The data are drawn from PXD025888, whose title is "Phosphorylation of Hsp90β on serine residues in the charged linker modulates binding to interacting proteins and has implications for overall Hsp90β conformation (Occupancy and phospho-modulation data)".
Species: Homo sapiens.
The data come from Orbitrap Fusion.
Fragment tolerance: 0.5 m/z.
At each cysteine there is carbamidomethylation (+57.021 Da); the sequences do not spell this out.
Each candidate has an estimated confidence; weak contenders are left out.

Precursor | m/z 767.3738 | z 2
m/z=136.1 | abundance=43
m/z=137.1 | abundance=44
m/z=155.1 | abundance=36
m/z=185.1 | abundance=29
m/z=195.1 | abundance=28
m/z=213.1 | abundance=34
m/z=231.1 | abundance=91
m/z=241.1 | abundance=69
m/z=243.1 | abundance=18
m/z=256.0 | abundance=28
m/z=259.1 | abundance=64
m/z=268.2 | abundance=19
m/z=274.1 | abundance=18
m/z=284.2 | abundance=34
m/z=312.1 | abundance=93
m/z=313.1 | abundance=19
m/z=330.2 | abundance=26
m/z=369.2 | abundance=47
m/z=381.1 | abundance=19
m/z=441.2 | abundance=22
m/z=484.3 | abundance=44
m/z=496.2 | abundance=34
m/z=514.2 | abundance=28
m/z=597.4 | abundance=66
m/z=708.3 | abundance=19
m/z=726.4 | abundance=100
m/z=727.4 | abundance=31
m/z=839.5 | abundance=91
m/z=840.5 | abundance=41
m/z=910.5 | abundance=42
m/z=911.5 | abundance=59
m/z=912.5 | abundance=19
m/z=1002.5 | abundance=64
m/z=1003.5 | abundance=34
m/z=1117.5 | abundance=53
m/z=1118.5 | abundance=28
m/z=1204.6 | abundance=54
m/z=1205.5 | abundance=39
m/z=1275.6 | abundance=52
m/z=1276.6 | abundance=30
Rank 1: EEASDYLELDTIK(+8.01) (prob. 0.99)
Modified residues: a heavy SILAC label on K13; Molecular formula: C60[13C]6H104N12[15N]2O27; Precursor error: -0.4 ppm; From protein: Endoplasmin (HSP90B1, P14625); Protein positions: 253-265; Protein's organism: Homo sapiens; Neutral mass: 1532.733 Da
Ions assigned:
m/z=136.1 | abundance=43 | ann=imm. Y
m/z=137.1 | abundance=44 | ann=y1-H2O
m/z=155.1 | abundance=36 | ann=y1
m/z=185.1 | abundance=29 | ann=n/a
m/z=195.1 | abundance=28 | ann=n/a
m/z=213.1 | abundance=34 | ann=n/a
m/z=231.1 | abundance=91 | ann=a2
m/z=241.1 | abundance=69 | ann=b2-H2O
m/z=243.1 | abundance=18 | ann=n/a
m/z=256.0 | abundance=28 | ann=n/a
m/z=259.1 | abundance=64 | ann=b2
m/z=268.2 | abundance=19 | ann=y2
m/z=274.1 | abundance=18 | ann=n/a
m/z=284.2 | abundance=34 | ann=n/a
m/z=312.1 | abundance=93 | ann=b3-H2O
m/z=313.1 | abundance=19 | ann=n/a
m/z=330.2 | abundance=26 | ann=b3
m/z=369.2 | abundance=47 | ann=y3
m/z=381.1 | abundance=19 | ann=n/a
m/z=441.2 | abundance=22 | ann=n/a
m/z=484.3 | abundance=44 | ann=y4
m/z=496.2 | abundance=34 | ann=n/a
m/z=514.2 | abundance=28 | ann=b5-H2O
m/z=597.4 | abundance=66 | ann=y5
m/z=708.3 | abundance=19 | ann=y6-H2O
m/z=726.4 | abundance=100 | ann=y6
m/z=727.4 | abundance=31 | ann=y6 isotope
m/z=839.5 | abundance=91 | ann=y7
m/z=840.5 | abundance=41 | ann=y7 isotope
m/z=910.5 | abundance=42 | ann=n/a
m/z=911.5 | abundance=59 | ann=n/a
m/z=912.5 | abundance=19 | ann=n/a
m/z=1002.5 | abundance=64 | ann=y8
m/z=1003.5 | abundance=34 | ann=y8 isotope
m/z=1117.5 | abundance=53 | ann=y9
m/z=1118.5 | abundance=28 | ann=y9 isotope
m/z=1204.6 | abundance=54 | ann=y10
m/z=1205.5 | abundance=39 | ann=y10 isotope
m/z=1275.6 | abundance=52 | ann=y11
m/z=1276.6 | abundance=30 | ann=y11 isotope